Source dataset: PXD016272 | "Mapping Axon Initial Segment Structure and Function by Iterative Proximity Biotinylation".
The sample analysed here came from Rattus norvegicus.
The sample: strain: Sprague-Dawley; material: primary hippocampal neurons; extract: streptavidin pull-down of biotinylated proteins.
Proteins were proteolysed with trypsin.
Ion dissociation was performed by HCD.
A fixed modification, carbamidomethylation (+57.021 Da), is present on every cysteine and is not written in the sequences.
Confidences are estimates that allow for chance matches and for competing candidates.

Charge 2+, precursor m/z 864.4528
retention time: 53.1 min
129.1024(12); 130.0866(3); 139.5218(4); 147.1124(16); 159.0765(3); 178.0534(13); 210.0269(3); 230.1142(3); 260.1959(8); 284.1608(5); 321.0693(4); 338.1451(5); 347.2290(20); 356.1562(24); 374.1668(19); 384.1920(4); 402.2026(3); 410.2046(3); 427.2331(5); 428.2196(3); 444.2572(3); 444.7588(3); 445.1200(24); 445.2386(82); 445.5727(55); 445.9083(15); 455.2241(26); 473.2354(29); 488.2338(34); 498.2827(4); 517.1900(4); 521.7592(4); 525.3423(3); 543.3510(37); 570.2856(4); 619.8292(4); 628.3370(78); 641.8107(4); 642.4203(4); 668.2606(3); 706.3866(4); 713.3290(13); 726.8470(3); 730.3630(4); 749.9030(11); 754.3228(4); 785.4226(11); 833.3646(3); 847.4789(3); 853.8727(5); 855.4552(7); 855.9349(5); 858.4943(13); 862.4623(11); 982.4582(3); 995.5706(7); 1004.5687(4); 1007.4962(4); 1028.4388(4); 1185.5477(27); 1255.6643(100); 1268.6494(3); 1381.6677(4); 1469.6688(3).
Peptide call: SAASGVPYHSEVPVSLK
Assignment confidence: 99%
Lower-ranked matches: none in contention
Modified residues: none | Formula: C77H122N20O25 | Calculated monoisotopic mass: 1726.8890 Da | Precursor mass error: +1.2 ppm | Matched intensity: 70% | Source protein: Spectrin beta chain (Sptbn1, A6JQC5) | Protein's organism: Rattus norvegicus | Order not shown by the fragments: S1-A2, S10-E11
Fragment annotation:
129.1024  y1-H2O
130.0866  y1-NH3
147.1124  y1
159.0765  b2
230.1142  b3
260.1959  y2
284.1608  internal PVS
347.2290  y3
356.1562  b5-H2O
374.1668  b5
445.2386  a6
455.2241  b6-H2O
473.2354  b6
498.2827  y9^2+
525.3423  y5-H2O
543.3510  y5
570.2856  b7
619.8292  y11-NH3^2+
628.3370  y11^2+
641.8107  b13^2+
642.4203  y6
706.3866  y13^2+
713.3290  internal PYHSEV
749.9030  y14^2+
785.4226  y15^2+
855.4552  precursor-H2O^2+
855.9349  precursor-NH3^2+
858.4943  y8
995.5706  y9
1185.5477  b12
1255.6643  y11
1381.6677  b14